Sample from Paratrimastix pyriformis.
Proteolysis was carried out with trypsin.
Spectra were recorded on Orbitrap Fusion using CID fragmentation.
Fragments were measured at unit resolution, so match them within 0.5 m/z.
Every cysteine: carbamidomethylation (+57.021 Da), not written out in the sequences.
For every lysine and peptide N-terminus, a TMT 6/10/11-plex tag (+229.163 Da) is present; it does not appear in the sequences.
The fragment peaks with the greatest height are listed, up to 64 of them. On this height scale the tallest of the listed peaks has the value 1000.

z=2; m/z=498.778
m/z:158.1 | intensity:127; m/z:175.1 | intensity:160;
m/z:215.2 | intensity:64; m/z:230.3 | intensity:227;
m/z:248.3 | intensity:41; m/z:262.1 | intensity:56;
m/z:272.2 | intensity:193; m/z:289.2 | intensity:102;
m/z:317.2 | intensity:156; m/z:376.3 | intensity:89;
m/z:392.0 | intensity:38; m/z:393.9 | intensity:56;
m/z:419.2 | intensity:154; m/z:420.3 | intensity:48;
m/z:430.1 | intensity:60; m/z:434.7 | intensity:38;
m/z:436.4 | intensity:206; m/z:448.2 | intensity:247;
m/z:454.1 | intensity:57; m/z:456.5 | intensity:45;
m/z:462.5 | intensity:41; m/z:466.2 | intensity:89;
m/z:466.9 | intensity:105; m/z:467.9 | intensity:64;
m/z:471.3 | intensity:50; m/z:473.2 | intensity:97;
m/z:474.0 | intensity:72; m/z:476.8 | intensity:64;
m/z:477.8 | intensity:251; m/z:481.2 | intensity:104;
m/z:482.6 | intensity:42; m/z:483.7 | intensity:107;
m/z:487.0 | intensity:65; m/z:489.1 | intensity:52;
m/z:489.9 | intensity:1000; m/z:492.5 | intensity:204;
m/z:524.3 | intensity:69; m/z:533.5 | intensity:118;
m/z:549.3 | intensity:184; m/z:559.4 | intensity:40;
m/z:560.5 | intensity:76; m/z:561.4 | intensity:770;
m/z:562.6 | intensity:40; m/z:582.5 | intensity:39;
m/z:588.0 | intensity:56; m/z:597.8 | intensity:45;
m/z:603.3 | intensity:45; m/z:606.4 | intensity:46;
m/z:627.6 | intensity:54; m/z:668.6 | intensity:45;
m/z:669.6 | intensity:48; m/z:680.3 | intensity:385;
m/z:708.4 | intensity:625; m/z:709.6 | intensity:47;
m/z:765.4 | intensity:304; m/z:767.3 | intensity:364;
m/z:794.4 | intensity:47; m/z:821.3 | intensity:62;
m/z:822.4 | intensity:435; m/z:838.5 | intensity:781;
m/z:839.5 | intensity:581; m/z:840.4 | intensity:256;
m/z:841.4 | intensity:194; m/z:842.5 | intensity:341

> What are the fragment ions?
y1 +R (175.1), y5 (549.3), y6 +M (680.3), b1 +S (317.2), b2 +M (448.2), b3 +L (561.4), b4 +F (708.4), b5 +G (765.4), b6 +G (822.4), y1-NH3 (158.1), y2-NH3 (215.2), y3-NH3 (272.2), y4-NH3 (419.2), a6 (794.4), y3 or a1 (289.2), p-H2O^2 (489.9)

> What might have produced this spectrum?
SMLFGGR - near certain